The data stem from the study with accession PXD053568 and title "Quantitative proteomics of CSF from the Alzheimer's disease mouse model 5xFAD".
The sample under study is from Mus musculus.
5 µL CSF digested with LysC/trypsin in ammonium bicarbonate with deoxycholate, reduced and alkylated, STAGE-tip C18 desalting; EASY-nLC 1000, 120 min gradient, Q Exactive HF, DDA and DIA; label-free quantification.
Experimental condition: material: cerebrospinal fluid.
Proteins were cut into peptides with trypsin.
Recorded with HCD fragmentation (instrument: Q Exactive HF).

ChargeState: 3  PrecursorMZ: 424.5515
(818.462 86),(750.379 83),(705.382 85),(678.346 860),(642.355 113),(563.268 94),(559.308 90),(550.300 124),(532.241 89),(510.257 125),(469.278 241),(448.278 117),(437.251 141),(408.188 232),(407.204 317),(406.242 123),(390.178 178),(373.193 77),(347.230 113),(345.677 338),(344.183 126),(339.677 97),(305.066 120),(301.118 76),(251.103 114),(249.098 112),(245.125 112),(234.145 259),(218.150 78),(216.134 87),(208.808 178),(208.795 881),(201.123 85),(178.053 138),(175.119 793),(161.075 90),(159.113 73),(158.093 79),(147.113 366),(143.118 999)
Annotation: [(147.113, "y1 +K"), (234.145, "y2 +S"), (347.230, "y3 +L"), (448.278, "y4 +T"), (705.382, "y6 +EQ"), (818.462, "y7 +L"), (563.268, "b9++"), (216.134, "y2-H2O"), (559.308, "y5-NH3"), (161.075, "a1")]
Putative IDs:
#1 (cam)-MQHLEQTLSK - 45%
#2 MQH(cam)LEQTLSK - 25%
The fragments leave the site open.